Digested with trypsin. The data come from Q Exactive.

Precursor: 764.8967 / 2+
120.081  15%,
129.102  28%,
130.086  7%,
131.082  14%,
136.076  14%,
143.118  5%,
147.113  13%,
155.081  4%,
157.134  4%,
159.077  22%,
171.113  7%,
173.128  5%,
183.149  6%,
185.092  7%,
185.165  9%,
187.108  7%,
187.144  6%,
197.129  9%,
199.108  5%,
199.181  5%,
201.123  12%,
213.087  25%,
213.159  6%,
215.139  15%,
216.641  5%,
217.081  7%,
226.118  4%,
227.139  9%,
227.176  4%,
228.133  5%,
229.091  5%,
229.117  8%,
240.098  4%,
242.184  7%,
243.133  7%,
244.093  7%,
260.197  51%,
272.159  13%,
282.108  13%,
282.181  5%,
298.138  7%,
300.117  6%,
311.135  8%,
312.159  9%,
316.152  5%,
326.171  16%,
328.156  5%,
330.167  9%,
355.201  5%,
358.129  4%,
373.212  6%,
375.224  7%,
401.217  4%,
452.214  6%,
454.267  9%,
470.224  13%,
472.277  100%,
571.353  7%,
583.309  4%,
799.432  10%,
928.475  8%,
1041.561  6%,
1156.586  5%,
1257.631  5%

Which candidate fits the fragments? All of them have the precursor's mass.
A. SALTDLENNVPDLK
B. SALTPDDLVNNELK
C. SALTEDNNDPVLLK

Answer: A, SALTDLENNVPDLK. The number of matched b and y ions is 12 for A, 7 for B and 7 for C.

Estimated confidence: 99%
Assigned peaks: 129.102 y1-H2O, 130.086 y1-NH3, 131.082 a2, 147.113 y1, 159.077 b2, 185.092 internal PD-CO, 187.144 internal LT-CO, 197.129 internal VP, 201.123 internal DL-CO, 213.087 internal PD, 215.139 internal LT, 217.081 internal TD, 229.091 internal NN, 229.117 internal DL, 242.184 y2-H2O, 243.133 internal LE, 244.093 internal EN, 260.197 y2, 272.159 b3, 326.171 internal PDL, 330.167 internal LTD, 355.201 b4-H2O, 373.212 b4, 375.224 y3, 454.267 y4-H2O, 470.224 b5-H2O, 472.277 y4, 583.309 b6-H2O, 799.432 y7, 928.475 y8, 1041.561 y9, 1156.586 y10, 1257.631 y11